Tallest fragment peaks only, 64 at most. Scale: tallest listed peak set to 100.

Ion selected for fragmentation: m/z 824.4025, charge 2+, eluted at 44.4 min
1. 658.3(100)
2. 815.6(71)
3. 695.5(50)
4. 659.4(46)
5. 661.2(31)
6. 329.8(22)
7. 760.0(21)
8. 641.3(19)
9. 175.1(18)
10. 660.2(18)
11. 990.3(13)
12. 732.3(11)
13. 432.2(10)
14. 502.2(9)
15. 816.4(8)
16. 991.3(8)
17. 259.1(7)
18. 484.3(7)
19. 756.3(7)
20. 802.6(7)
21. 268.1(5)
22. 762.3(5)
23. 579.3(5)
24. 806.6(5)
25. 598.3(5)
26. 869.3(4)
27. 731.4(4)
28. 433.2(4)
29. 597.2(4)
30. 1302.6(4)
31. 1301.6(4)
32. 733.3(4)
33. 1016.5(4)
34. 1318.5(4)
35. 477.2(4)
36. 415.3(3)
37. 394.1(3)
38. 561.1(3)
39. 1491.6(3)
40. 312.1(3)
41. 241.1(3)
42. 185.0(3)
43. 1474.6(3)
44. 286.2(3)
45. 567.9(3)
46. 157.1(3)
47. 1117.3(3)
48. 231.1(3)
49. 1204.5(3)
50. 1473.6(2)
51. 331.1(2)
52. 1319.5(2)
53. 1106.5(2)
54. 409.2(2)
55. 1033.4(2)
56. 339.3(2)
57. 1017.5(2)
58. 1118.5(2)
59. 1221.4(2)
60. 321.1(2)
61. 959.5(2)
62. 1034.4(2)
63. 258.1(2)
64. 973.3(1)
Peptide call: EEAPSTFLDPETRR
Probability correct: 99%
PTMs: none
Precursor error: +0.3 ppm
Explained intensity: 68%
Bond coverage: 9 of 13
Source protein: Propionyl-CoA carboxylase alpha chain, mitochondrial (pcca.L, A0A1L8HH71)
Protein positions: 297-310
Species: Xenopus laevis
Termini: one end was not made by the enzyme
Explained peaks:
1. 658.3(100) = y5
2. 815.6(71) = precursor-H2O++
3. 695.5(50) = y12++
4. 659.4(46) = y5 13C
5. 661.2(31) = ?
6. 329.8(22) = ?
7. 760.0(21) = y13++
8. 641.3(19) = y5-NH3
9. 175.1(18) = y1
10. 660.2(18) = ?
11. 990.3(13) = b9
12. 732.3(11) = ?
13. 432.2(10) = y3
14. 502.2(9) = ?
15. 816.4(8) = ?
16. 991.3(8) = b9 13C
17. 259.1(7) = b2
18. 484.3(7) = ?
19. 756.3(7) = y6-NH3
20. 802.6(7) = ?
21. 268.1(5) = ?
22. 762.3(5) = b7
23. 579.3(5) = ?
24. 806.6(5) = ?
25. 598.3(5) = ?
26. 869.3(4) = ?
27. 731.4(4) = ?
28. 433.2(4) = ?
29. 597.2(4) = b6-H2O
30. 1302.6(4) = ?
31. 1301.6(4) = y11-NH3
32. 733.3(4) = ?
33. 1016.5(4) = y8-NH3
34. 1318.5(4) = y11
35. 477.2(4) = ?
36. 415.3(3) = y3-NH3
37. 394.1(3) = ?
38. 561.1(3) = ?
39. 1491.6(3) = ?
40. 312.1(3) = b3-H2O
41. 241.1(3) = b2-H2O
42. 185.0(3) = ?
43. 1474.6(3) = ?
44. 286.2(3) = ?
45. 567.9(3) = y9++
46. 157.1(3) = y1-H2O
47. 1117.3(3) = ?
48. 231.1(3) = a2
49. 1204.5(3) = y10-NH3
50. 1473.6(2) = b13
51. 331.1(2) = y2
52. 1319.5(2) = y11 13C
53. 1106.5(2) = ?
54. 409.2(2) = b4-H2O
55. 1033.4(2) = ?
56. 339.3(2) = ?
57. 1017.5(2) = y8-NH3 13C
58. 1118.5(2) = ?
59. 1221.4(2) = ?
60. 321.1(2) = ?
61. 959.5(2) = ?
62. 1034.4(2) = ?
63. 258.1(2) = ?
64. 973.3(1) = ?

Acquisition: The material is from Xenopus laevis. Sample details: material: egg extract; extract: biotinylated H3.3 N-terminal tail peptide pull-down, streptavidin beads. Digested with trypsin. Fragmentation was carried out by HCD, with Orbitrap Fusion as the instrument. MS2 resolution: low (0.5 m/z tolerance).